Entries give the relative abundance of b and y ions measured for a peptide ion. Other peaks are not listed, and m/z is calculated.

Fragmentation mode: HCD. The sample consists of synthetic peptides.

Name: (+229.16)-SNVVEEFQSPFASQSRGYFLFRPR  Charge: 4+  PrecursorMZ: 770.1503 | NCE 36
<peaks>
175.119; 5% [y1]
272.172; 10% [y2]
317.202; 3% [b1]
428.273; 1% [y3]
431.245; 21% [b2]
530.314; 73% [b3]
575.341; 2% [y4]
577.974; 1% [y14+++]
606.343; 2% [y9++]
610.325; 39% [y15+++]
629.382; 60% [b4]
639.336; 15% [y16+++]
649.859; 2% [y10++]
682.022; 3% [y17+++]
688.425; 1% [y5]
713.889; 2% [y11++]
731.045; 4% [y18+++]
757.405; 12% [y12++]
758.425; 65% [b5]
792.923; 13% [y13++]
866.458; 15% [y14++]
887.467; 100% [b6]
914.984; 86% [y15++]
958.500; 56% [y16++]
968.494; 1% [b23+++]
1022.529; 27% [y17++]
1034.536; 27% [b7]
1055.578; 3% [y8]
1096.063; 10% [y18++]
1160.585; 6% [y19++]
1162.594; 8% [b8]
1195.584; 2% [b19++]
1225.106; 6% [y20++]
1249.626; 5% [b9]
</peaks>

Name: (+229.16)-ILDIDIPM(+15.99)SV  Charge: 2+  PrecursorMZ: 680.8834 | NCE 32
<peaks>
118.086; 1% [y1]
205.118; 6% [y2]
343.254; 4% [b1]
352.154; 5% [y3]
449.206; 58% [y4]
456.338; 3% [b2]
571.365; 12% [b3]
684.449; 5% [b4]
799.476; 100% [b5]
912.560; 60% [b6]
1156.649; 1% [b8]
</peaks>

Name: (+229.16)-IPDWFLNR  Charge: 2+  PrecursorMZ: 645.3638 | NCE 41
<peaks>
175.119; 42% [y1]
289.162; 7% [y2]
343.254; 64% [b1]
402.246; 8% [y3]
440.307; 1% [b2]
549.314; 9% [y4]
555.334; 54% [b3]
735.394; 100% [y5]
741.413; 24% [b4]
850.421; 8% [y6]
888.482; 12% [b5]
947.473; 52% [y7]
1001.566; 2% [b6]
</peaks>

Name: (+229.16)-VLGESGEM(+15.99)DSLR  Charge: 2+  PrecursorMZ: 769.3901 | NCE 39
<peaks>
175.119; 54% [y1]
288.203; 10% [y2]
329.239; 81% [b1]
375.235; 100% [y3]
442.323; 32% [b2]
490.262; 12% [y4]
499.344; 14% [b3]
628.387; 29% [b4]
637.297; 3% [y5]
715.419; 16% [b5]
772.440; 13% [b6]
901.483; 24% [b7]
910.393; 1% [y8]
1048.518; 2% [b8]
1096.458; 3% [y10]
1163.545; 3% [b9]
1209.542; 4% [y11]
1250.577; 1% [b10]
</peaks>

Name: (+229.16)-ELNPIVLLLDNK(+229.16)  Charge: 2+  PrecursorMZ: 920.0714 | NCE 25
<peaks>
359.213; 29% [b1]
376.276; 10% [y1]
472.297; 39% [b2]
490.319; 100% [y2]
586.340; 85% [b3]
605.346; 24% [y3]
718.430; 32% [y4]
796.477; 21% [b5]
831.514; 27% [y5]
895.545; 33% [b6]
944.598; 43% [y6]
1008.629; 29% [b7]
1043.666; 27% [y7]
1121.713; 16% [b8]
1253.803; 74% [y9]
1349.824; 55% [b10]
1367.846; 21% [y10]
1480.930; 12% [y11]
</peaks>

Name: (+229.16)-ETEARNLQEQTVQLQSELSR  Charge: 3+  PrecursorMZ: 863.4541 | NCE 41
<peaks>
175.119; 100% [y1]
262.151; 26% [y2]
359.213; 50% [b1]
375.235; 62% [y3]
408.724; 24% [b5++]
460.260; 23% [b2]
465.746; 17% [b6++]
504.278; 11% [y4]
522.288; 9% [b7++]
586.317; 30% [b8++]
589.303; 67% [b3]
591.310; 36% [y5]
650.838; 40% [b9++]
660.340; 29% [b4]
714.868; 50% [b10++]
719.368; 29% [y6]
765.391; 66% [b11++]
814.926; 42% [b12++]
816.441; 8% [b5]
832.452; 37% [y7]
878.955; 56% [b13++]
935.497; 11% [b14++]
960.511; 38% [y8]
999.526; 6% [b15++]
1000.530; 18% [y17++]
1043.568; 6% [b7]
1059.579; 26% [y9]
1115.575; 7% [y19++]
1160.627; 23% [y10]
1171.627; 5% [b8]
1207.622; 11% [b19++]
1288.686; 12% [y11]
1300.669; 5% [b9]
1417.728; 8% [y12]
</peaks>

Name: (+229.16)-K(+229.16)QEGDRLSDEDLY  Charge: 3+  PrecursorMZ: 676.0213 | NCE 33
<peaks>
182.081; 58% [y1]
294.218; 8% [b1++]
295.165; 12% [y2]
358.247; 4% [b2++]
422.768; 12% [b3++]
508.792; 29% [b5++]
586.843; 4% [b6++]
744.415; 17% [b9++]
808.936; 8% [b10++]
866.449; 100% [b11++]
922.991; 21% [b12++]
1010.479; 8% [y8]
</peaks>

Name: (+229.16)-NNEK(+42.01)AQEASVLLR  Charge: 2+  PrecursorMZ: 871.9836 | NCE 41
<peaks>
175.119; 100% [y1]
288.203; 14% [y2]
344.213; 45% [b1]
401.287; 10% [y3]
458.256; 24% [b2]
500.355; 8% [y4]
543.275; 7% [b7++]
587.299; 39% [b3]
587.388; 5% [y5]
658.425; 23% [y6]
757.404; 42% [b4]
787.467; 6% [y7]
828.441; 28% [b5]
956.500; 10% [b6]
986.563; 6% [y9]
1085.542; 6% [b7]
1156.668; 7% [y10]
1243.612; 2% [b9]
</peaks>

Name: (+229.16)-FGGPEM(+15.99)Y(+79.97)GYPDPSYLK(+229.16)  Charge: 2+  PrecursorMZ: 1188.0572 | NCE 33
<peaks>
376.276; 32% [y1]
377.239; 14% [b1]
434.260; 11% [b2]
489.360; 13% [y2]
491.282; 14% [b3]
588.334; 2% [b4]
652.423; 7% [y3]
717.377; 11% [b5]
739.455; 2% [y4]
836.508; 100% [y5]
864.412; 2% [b6]
951.535; 1% [y6]
1048.588; 16% [y7]
1164.463; 2% [b8]
1211.651; 2% [y8]
1268.672; 3% [y9]
1327.527; 4% [b9]
1539.606; 10% [b11]
</peaks>